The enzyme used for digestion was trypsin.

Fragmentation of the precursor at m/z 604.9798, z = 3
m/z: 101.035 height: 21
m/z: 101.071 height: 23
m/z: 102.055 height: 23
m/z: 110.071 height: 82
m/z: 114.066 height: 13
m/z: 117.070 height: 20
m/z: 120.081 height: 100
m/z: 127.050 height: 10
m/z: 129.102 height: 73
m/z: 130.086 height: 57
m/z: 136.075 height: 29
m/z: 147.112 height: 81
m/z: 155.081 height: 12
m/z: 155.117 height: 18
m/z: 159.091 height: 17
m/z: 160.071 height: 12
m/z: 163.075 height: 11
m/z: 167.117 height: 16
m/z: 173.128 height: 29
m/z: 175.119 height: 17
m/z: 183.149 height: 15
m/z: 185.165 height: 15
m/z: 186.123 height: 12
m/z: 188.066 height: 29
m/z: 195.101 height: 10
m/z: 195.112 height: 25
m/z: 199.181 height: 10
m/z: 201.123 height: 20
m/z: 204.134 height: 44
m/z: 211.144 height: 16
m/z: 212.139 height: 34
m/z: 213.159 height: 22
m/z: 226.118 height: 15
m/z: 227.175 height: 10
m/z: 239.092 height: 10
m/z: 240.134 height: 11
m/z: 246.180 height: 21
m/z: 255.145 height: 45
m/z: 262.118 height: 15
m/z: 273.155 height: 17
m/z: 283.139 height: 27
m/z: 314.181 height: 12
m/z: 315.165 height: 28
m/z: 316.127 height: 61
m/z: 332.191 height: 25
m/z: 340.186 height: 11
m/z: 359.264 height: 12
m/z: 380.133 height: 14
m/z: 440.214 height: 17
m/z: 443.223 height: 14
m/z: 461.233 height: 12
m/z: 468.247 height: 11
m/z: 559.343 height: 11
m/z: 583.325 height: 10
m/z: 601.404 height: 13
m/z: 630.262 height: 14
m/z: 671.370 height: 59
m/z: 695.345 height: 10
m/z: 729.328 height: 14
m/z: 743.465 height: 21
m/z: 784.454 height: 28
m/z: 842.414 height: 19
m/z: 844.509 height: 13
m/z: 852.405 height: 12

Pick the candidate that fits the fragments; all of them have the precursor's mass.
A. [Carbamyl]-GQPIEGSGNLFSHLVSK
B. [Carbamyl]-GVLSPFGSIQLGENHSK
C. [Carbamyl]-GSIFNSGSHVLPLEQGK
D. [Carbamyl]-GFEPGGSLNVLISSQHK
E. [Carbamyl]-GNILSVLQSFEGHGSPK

(C)
Matched b and y fragment ions: 2 for A, 2 for B, 8 for C, 2 for D and 2 for E.

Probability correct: 0.85
Ions assigned:
| m/z | ion |
|---|---|
| 120.08 | imm(F) |
| 110.07 | imm(H) |
| 147.11 | y1 |
| 129.10 | y1-H2O |
| 671.37 | y6 |
| 130.09 | y1-NH3 |
| 204.13 | y2 |
| 188.07 | b2 |
| 173.13 | int SI-CO |
| 315.17 | y3-NH3 |
| 784.45 | y7 |
| 283.14 | b3-H2O |
| 332.19 | y3 |
| 102.06 | imm(E) |
| 101.07 | imm(Q) |
| 213.16 | int VL |
| 101.04 | b1 |
| 201.12 | int SI |
| 273.16 | a3 |
| 211.14 | int LP |
| 183.15 | int LP-CO |
| 185.17 | int VL-CO |
| 262.12 | int FN |
| 443.22 | y4-H2O |
| 314.18 | y3-H2O |
| 160.07 | a2 |
| 186.12 | y2-H2O |
| 461.23 | y4 |
| 340.19 | int PLE |
| 468.25 | int PLEQ |